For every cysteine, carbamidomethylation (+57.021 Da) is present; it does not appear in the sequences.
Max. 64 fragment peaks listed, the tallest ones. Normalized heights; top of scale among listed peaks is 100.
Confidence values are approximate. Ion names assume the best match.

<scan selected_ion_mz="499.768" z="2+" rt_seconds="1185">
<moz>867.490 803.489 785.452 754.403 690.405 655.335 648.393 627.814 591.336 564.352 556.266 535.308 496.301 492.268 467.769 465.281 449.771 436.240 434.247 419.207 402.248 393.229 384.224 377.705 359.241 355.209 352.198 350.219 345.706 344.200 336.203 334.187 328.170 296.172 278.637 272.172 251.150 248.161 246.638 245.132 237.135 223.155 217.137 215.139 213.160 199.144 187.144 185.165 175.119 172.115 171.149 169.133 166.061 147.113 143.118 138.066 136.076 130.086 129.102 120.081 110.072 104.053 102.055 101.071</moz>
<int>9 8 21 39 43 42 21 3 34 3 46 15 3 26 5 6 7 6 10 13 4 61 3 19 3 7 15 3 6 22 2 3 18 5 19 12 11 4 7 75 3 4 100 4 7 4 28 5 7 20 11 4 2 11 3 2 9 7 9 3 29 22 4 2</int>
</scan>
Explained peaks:
m/z 175.12: y1
m/z 272.17: y2
m/z 419.21: y3
m/z 556.27: y4
m/z 278.64: y4^2
m/z 655.34: y5
m/z 328.17: y5^2
m/z 754.40: y6
m/z 377.71: y6^2
m/z 867.49: y7
m/z 434.25: y7^2
m/z 245.13: b2
m/z 344.20: b3
m/z 355.21: y3-64
m/z 492.27: y4-64
m/z 246.64: y4-64^2
m/z 591.34: y5-64
m/z 296.17: y5-64^2
m/z 690.41: y6-64
m/z 345.71: y6-64^2
m/z 803.49: y7-64
m/z 402.25: y7-64^2
m/z 217.14: a2
m/z 467.77: p-64^2
m/z 171.15: VV-28 internal
m/z 185.17: LV-28 internal
m/z 199.14: VV internal
m/z 213.16: LV internal
m/z 237.14: VH internal
m/z 336.20: VVH internal
m/z 104.05: M immonium
m/z 110.07: H immonium
Match: MLVVHM[+15.9949]PR
Conf.: very high
Alternative assignments: none in contention
Molecular formula: C43H75N13O10S2
Calculated monoisotopic mass: 997.5201 Da
Bonds covered: 7 of 7
Protein: Antithrombin-III (SERPINC1, P01008)
Species: Homo sapiens

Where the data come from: Organism of origin: Homo sapiens. Recorded for this sample: material: blood plasma. Ion dissociation was performed by HCD.